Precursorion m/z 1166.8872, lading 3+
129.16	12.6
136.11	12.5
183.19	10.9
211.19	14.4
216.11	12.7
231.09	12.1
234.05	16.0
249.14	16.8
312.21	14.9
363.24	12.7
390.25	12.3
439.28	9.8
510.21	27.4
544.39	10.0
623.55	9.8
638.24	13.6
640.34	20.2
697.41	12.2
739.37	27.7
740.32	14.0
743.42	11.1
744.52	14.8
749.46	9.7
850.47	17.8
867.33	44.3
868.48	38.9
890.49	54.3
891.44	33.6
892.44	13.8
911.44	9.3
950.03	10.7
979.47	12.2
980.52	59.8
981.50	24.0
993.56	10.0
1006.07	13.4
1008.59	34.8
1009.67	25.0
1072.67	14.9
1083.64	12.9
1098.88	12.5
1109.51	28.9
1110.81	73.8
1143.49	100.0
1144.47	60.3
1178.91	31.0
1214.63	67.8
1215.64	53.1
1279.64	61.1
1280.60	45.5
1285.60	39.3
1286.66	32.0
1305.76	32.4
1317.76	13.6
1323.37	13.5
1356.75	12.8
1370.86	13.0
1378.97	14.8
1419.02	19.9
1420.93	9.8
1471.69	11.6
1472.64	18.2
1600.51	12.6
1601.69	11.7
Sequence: KSPLTICFPEYPGSNTYEDAAAYIQTQFESK, probability 0.99
Modifications: none; Calculated monoisotopic mass: 3497.6337 Da; Matched intensity: 66%; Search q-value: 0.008; Protein match: Guanine nucleotide-binding protein G(o) subunit alpha (Gnao1, P18872); Position in protein: 281-311; Precursor neutral mass: 3497.640 Da
Ions assigned: 1143.49 y9, 1110.81 y20^2, 1214.63 y10, 1279.64 b11, 1144.47 y9 iso1, 980.52 y8, 890.49 b8, 1215.64 y10 iso1, 1280.60 b11 iso1, 867.33 y7, 1285.60 y11, 891.44 b8 iso1, 1286.66 y11 iso1, 1178.91 b22^2, 739.37 y6, 510.21 y4, 981.50 y8 iso1, 640.34 b6, 850.47 y7-NH3, 234.05 y2, 1378.97 y24^2, 740.32 y6 iso1, 638.24 y5, 1356.75 y12, 216.11 b2, 363.24 y3, 129.16 y1-H2O, 136.11 imm Y, 1471.69 y13, 743.42 b7, 950.03 b17^2

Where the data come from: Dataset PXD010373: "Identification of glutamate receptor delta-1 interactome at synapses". The sample analysed here came from Mus musculus. Recorded for this sample: strain: Swiss; material: brain synaptic membrane fraction; time: postnatal day 15; extract: immunoprecipitation, on-bead tryptic digest. The peptides come from proteins digested with trypsin. Instrument: Orbitrap Fusion Lumos; fragmentation: HCD. MS2 resolution: low (0.5 m/z tolerance).